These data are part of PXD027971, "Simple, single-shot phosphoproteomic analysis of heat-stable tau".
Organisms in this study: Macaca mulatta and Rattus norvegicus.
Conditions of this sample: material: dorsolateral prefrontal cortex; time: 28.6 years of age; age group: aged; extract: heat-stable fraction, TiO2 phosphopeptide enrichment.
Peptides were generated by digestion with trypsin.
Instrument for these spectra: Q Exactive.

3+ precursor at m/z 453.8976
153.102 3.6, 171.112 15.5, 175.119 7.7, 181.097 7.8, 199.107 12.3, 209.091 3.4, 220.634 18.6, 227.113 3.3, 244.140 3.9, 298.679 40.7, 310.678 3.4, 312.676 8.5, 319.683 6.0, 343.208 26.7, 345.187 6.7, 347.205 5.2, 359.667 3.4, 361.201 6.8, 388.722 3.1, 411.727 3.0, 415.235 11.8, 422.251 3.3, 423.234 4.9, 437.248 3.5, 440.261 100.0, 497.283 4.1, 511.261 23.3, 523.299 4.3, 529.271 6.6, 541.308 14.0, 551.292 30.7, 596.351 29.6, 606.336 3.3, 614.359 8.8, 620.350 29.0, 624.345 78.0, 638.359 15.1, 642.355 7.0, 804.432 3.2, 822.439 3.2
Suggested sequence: SRTPS[+79.9663]LPTPPAR - probable
Mods: phosphorylation on S5; Formula: C55H95N18O20P; Calculated mass: 1358.6708 Da; Precursor mass error: +0.2 ppm; Matched intensity: 71%; Protein: Microtubule-associated protein tau (MAPT, P57786); Location: 228-239; Precursor neutral mass: 1358.671 Da; Order not shown by the fragments: S1-R2, P4-L6, P10-A11
Ions assigned: 171.112 is internal-TP-CO | 175.119 is y1 | 181.097 is internal-TP-H2O | 199.107 is internal-TP | 220.634 is y4²⁺ | 227.113 is b2-NH3 | 244.140 is b2 | 310.678 is y6-H2O²⁺ | 312.676 is b6-H3PO4²⁺ | 319.683 is y6²⁺ | 343.208 is y3 | 345.187 is b3 | 361.201 is b7-H3PO4²⁺ | 411.727 is b8-H3PO4²⁺ | 422.251 is y4-H2O | 423.234 is y4-NH3 | 440.261 is y4 | 511.261 is b5-H3PO4 | 523.299 is y5-H2O | 541.308 is y5 | 620.350 is y6-H2O | 624.345 is b6-H3PO4 | 638.359 is y6 | 822.439 is b8-H3PO4